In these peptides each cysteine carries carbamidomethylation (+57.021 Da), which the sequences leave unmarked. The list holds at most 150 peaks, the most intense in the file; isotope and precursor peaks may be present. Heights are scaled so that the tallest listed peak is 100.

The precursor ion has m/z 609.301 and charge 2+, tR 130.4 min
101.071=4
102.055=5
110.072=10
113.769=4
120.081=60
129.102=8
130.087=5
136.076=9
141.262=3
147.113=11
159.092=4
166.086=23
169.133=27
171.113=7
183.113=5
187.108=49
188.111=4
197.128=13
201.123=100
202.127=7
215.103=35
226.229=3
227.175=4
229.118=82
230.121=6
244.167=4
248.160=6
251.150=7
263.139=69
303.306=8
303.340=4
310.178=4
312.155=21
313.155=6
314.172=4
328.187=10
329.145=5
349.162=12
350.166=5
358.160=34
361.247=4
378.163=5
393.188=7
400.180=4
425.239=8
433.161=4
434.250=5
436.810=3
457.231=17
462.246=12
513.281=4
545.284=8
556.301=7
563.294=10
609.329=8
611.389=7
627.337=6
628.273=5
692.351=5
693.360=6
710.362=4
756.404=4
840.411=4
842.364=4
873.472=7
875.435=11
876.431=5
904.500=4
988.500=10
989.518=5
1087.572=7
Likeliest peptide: DIEVVAVNDPF (0.90)
Calculated mass: 1216.5976 Da
Backbone bonds with an ion: 8 of 10
Cleavage: one end was not made by the enzyme
Peaks accounted for: 166.086 is y1+, 263.139 is y2+, 378.163 is y3+, 229.118 is b2+, 358.160 is b3+, 457.231 is b4+, 556.301 is b5+, 627.337 is b6+, 201.123 is a2+, 171.113 is VA internal, 310.178 is EVV-H2O internal, 328.187 is EVV internal, 329.145 is VND internal, 400.180 is AVND internal, 102.055 is imm E, 120.081 is imm F, 202.127 is a2+ iso1, 230.121 is b2+ iso1

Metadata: Peptides were produced with trypsin as the protease. The fragmentation method was HCD.